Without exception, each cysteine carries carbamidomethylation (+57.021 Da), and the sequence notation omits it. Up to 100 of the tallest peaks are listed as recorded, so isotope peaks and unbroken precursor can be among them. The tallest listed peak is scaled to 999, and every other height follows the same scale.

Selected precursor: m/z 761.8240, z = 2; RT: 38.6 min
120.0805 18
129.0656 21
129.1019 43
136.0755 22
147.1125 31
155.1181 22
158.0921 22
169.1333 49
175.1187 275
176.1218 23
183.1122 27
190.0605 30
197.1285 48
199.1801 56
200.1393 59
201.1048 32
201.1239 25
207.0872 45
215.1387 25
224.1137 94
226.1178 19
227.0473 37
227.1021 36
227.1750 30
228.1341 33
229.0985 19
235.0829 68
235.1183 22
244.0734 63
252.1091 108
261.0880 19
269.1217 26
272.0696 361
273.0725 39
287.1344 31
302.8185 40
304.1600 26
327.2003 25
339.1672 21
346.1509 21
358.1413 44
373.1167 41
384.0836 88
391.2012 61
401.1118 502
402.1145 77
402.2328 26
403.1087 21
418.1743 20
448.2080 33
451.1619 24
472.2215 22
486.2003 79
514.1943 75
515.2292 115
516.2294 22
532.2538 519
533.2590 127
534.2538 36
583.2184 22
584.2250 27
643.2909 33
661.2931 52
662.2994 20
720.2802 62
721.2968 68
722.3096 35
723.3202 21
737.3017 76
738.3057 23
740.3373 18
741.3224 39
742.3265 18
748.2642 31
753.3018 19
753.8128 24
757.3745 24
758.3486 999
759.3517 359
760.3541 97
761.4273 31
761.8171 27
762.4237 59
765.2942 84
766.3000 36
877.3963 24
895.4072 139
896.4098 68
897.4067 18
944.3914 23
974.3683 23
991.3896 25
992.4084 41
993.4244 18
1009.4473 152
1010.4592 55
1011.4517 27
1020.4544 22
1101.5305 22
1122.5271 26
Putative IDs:
#1 CQ[Ammonia-loss]EINHPEPMER | leaning, 75%
#2 another sequence or form | doubtful, 25%
Interpreted peaks: 175.12 -> y1 | 304.16 -> y2 | 532.25 -> y4 | 661.29 -> y5 | 758.35 -> y6 | 895.41 -> y7 | 448.21 -> y7++ | 1009.45 -> y8 | 1122.53 -> y9 | 272.07 -> b2 | 401.11 -> b3 | 514.19 -> b4 | 765.29 -> b6 | 991.39 -> b8 | 158.09 -> y1-NH3 | 287.13 -> y2-NH3 | 418.17 -> y3-NH3 | 515.23 -> y4-NH3 | 643.29 -> y5-H2O | 740.34 -> y6-H2O | 741.32 -> y6-NH3 | 877.40 -> y7-H2O | 384.08 -> b3-NH3 | 748.26 -> b6-NH3 | 974.37 -> b8-NH3 | 244.07 -> a2 | 373.12 -> a3 | 486.20 -> a4 | 737.30 -> a6 | 753.30 -> parent-NH3++ | 761.82 -> parent++ | 200.14 -> internal IN-CO | 201.10 -> internal PM-CO | 224.11 -> internal NH-CO | 227.10 -> internal PE | 228.13 -> internal IN | 229.10 -> internal PM | 235.12 -> internal HP | 252.11 -> internal NH | 261.09 -> internal ME | 358.14 -> internal EPM | 176.12 -> y1 M+1 | 273.07 -> b2 M+1 | 402.11 -> b3 M+1 | 516.23 -> y4-NH3 M+1 | 533.26 -> y4 M+1 | 662.30 -> y5 M+1 | 738.31 -> a6 M+1 | 742.33 -> y6-NH3 M+1 | 759.35 -> y6 M+1 | 760.35 -> y6 M+2 | 766.30 -> b6 M+1 | 896.41 -> y7 M+1 | 897.41 -> y7 M+2 | 1010.46 -> y8 M+1

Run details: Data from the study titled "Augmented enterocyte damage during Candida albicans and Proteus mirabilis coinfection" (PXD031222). Species listed for the study: Candida albicans and Proteus mirabilis HI4320. Experimental condition: strain: HI4320; medium: KBM cell culture medium; treatment: none (unconditioned medium); time: 5 h. Digestion of the proteins employed trypsin. Instrument = Q Exactive HF.